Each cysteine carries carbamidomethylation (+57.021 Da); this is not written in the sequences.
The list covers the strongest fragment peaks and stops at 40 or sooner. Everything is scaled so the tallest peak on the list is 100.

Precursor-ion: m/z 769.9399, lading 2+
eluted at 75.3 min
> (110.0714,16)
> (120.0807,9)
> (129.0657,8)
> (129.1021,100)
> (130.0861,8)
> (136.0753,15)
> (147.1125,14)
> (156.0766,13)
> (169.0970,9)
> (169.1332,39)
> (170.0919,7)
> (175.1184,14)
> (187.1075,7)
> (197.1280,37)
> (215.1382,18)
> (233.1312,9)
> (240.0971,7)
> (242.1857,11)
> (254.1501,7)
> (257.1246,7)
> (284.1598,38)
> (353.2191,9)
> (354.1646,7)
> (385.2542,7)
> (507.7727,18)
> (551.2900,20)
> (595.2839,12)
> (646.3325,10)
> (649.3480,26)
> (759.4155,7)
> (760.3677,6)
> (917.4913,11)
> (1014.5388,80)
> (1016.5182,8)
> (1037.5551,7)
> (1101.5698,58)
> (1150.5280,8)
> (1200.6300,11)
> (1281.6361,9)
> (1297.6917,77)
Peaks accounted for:
| m/z | ion |
|---|---|
| 175.12 | y1 +R |
| 385.25 | y3 +PL |
| 646.33 | y5 +TC |
| 759.42 | y6 +I |
| 917.49 | y8 +GT |
| 1014.54 | y9 +P |
| 507.77 | y9^2 |
| 1101.57 | y10 +S |
| 551.29 | y10^2 |
| 1200.63 | y11 +V |
| 1297.69 | y12 +P |
| 649.35 | y12^2 |
| 242.19 | b2 +LK |
| 169.10 | int VS-H2O |
| 169.13 | int PV-CO |
| 187.11 | int VS |
| 197.13 | int PV |
| 215.14 | int TI |
| 284.16 | int PVS |
Interpretation: LKPVSPGTITCPLR
How sure: 0.99
Modified residues: only the fixed ones
Calculated monoisotopic mass: 1537.8650 Da
Backbone bonds with an ion: 9 of 13
Source protein: APC membrane recruitment protein 2 (Amer2, Q8CCJ4)
Position in protein: 585-598
Observed mass: 1537.865 Da
Residues the ladder does not order: L1-K2, G7-T8, T10-C11, P12-L13

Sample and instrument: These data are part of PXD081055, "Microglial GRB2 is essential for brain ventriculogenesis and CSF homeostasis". The sample comes from Mus musculus. Recorded for this sample: material: whole brain; genotype: microglia-specific Grb2 knockout (Cx3cr1-Cre Grb2 fl/fl); health: hydrocephalus. The proteins underwent trypsin digestion. Setup: Q Exactive Plus, HCD.